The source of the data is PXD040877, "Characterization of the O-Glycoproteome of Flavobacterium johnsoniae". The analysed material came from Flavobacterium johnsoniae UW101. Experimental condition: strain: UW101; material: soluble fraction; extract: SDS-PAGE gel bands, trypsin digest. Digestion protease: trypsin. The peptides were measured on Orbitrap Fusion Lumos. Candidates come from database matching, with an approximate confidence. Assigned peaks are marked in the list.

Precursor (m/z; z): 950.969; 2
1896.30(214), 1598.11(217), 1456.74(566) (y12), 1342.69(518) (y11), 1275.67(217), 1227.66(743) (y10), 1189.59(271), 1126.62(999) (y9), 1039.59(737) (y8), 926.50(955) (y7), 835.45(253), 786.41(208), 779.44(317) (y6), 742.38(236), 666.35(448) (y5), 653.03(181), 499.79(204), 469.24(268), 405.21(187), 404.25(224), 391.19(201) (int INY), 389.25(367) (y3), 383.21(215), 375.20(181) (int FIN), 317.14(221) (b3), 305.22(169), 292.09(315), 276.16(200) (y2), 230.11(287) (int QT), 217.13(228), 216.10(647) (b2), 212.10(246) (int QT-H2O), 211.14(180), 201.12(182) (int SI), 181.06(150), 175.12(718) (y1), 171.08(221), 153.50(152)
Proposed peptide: SQTQNDTSIFINYITR
Match probability: 99%
Modified residues: none
Elemental formula: C82H129N23O29
Neutral mass: 1899.923 Da
Order not shown by the fragments: S1-Q2, N12-Y13